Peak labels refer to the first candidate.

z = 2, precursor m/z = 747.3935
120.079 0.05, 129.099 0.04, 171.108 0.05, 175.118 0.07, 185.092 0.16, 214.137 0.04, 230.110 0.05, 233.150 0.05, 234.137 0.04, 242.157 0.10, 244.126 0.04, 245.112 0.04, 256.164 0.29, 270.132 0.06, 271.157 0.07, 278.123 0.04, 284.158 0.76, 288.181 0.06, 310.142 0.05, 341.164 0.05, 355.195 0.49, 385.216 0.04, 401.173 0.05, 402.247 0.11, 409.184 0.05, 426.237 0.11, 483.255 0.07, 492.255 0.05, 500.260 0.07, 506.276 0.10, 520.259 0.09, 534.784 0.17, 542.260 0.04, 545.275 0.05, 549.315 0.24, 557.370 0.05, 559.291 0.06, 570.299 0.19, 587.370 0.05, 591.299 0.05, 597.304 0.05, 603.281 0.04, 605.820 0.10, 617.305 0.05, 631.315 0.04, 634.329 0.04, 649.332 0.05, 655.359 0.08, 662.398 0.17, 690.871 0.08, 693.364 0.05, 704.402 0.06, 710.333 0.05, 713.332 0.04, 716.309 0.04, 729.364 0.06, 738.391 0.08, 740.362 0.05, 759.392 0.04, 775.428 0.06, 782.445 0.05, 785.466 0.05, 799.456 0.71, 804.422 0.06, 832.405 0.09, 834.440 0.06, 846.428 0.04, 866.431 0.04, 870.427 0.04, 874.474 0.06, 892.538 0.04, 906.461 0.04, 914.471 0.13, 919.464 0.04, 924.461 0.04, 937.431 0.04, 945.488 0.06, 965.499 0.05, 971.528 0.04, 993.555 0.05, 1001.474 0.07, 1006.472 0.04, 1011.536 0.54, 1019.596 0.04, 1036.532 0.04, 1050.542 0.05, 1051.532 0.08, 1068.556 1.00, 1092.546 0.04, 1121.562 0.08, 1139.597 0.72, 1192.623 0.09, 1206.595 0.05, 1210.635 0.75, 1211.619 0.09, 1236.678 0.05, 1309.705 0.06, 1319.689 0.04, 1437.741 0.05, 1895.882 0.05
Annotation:
| m/z | ion |
|---|---|
| 1068.556 | y9 |
| 284.158 | b3 |
| 1210.635 | y11 |
| 1139.597 | y10 |
| 799.456 | y6 |
| 1011.536 | y8 |
| 355.195 | b4 |
| 256.164 | a3 |
| 549.315 | y4 |
| 570.299 | y10 2+ |
| 662.398 | y5 |
| 534.784 | y9 2+ |
| 185.092 | b2 |
| 914.471 | y7 |
| 426.237 | b5 |
| 402.247 | y3 |
| 605.820 | y11 2+ |
| 506.276 | y8 2+ |
| 1192.623 | y11-H2O |
| 832.405 | b9 |
| 655.359 | y12 2+ |
| 690.871 | y13 2+ |
| 1051.532 | y9-NH3 |
| 738.391 | precursor-H2O 2+ |
| 175.118 | y1 |
| 483.255 | b6 |
| 1309.705 | y12 |
| 945.488 | b10 |
| 1206.595 | b12 |
| 782.445 | y6-NH3 |
| 597.304 | y11-NH3 2+ |
| 120.079 | immonium F |
| 1050.542 | y9-H2O |
| 385.216 | y3-NH3 |
| 1319.689 | b13 |
| 1092.546 | b11 |
Assignment: (ac)-AAVAAGPDHLFNLR, probability 99%
Modified residues: acetylation on the N-terminus
Elemental formula: C67H104N20O19
Mass error: -4.2 ppm

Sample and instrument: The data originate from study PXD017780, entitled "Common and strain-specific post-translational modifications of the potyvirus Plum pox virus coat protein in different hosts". Sample details: material: purified virions; extract: phosphopeptide enrichment (IMAC). Digestion protease: trypsin. The mass spectrometer used for acquisition was TripleTOF 5600.